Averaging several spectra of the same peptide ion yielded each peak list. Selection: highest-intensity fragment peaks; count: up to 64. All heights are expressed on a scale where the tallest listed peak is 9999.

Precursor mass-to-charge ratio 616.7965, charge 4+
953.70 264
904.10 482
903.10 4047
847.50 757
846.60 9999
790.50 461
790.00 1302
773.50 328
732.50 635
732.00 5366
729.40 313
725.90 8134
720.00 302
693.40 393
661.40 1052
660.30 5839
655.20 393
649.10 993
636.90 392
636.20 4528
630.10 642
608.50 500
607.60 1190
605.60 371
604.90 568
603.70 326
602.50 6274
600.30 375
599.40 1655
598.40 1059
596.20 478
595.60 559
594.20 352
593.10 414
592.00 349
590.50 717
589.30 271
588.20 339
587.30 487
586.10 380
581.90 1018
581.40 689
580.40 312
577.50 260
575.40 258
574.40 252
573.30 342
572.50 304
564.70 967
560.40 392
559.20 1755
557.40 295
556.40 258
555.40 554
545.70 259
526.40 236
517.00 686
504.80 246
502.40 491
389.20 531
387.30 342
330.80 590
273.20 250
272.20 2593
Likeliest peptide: SAHLSHLFDHFDGNIITGDDPR
P(correct): 90%
PTMs: none
Chemical formula: C108H158N32O35
Theoretical neutral mass: 2463.1567 Da
Explained intensity: 56%
Cleavages seen: 5 of 21
Organism: Schizosaccharomyces pombe
Order not fixed by the main ion series: S1-N14, G18-D20, P21-R22
Peaks accounted for: 272.20 y_2, 559.20 y_5, 660.30 y_6, 773.50 y_7, 790.00 b_14++, 846.60 b_15++, 903.10 b_16++, 602.50 b_16+++, 636.20 b_17+++, 732.00 b_20+++, 661.40 y_6 13C

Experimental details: Species sampled: Schizosaccharomyces pombe. Ions fragmented via CID. Fragment masses are of low resolution, good to about 0.5 m/z.